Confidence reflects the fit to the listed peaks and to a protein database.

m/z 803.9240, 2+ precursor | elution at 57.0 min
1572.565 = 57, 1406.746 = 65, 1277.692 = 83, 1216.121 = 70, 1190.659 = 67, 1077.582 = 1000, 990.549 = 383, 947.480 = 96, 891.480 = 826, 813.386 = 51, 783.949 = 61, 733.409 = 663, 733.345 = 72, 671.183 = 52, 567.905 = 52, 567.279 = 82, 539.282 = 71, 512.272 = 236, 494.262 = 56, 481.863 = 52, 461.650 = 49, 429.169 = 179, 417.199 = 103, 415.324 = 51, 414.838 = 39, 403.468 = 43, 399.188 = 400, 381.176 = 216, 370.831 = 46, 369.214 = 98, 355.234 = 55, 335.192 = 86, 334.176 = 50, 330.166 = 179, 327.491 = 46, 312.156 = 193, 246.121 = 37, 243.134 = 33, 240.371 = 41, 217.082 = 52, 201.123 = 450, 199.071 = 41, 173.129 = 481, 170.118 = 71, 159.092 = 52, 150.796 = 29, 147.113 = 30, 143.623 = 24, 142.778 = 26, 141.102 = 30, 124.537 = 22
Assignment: SIESISVSAPSTLSTK (prob. 90%)
Mods: none
Formula: C68H119N17O27
Backbone bonds with an ion: 9 of 15
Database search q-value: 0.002
Source protein: Uncharacterized protein (THSYN_22040, A0A2K8UCR3)
Location: 94-109
Protein's organism: Candidatus Thiodictyon
Residues whose order the peaks leave open: S1-I2, S8-A9, P10-L13, S14-T15
Ion assignments: 147.113 [y1] | 173.129 [a2] | 199.071 [internal-ES-H2O] | 201.123 [b2] | 217.082 [internal-ES] | 243.134 [internal-IE] | 312.156 [b3-H2O] | 330.166 [b3] | 335.192 [y3] | 399.188 [b4-H2O] | 417.199 [b4] | 512.272 [b5-H2O] | 733.409 [y7] | 891.480 [y9] | 990.549 [y10] | 1077.582 [y11] | 1190.659 [y12] | 1277.692 [y13] | 1406.746 [y14]

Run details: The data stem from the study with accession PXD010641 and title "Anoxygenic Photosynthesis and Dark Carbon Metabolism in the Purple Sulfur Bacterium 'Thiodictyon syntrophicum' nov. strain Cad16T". The sample comes from Candidatus Thiodictyon syntrophicum str. Cad16. Cell pellets lysed in sodium deoxycholate, sonicated, digested with iST kit; nanoLC C18 column, Q Exactive DDA, label-free quantification with MaxQuant. Proteolysis: trypsin. Tandem mass spectra were obtained on Q Exactive by means of HCD fragmentation.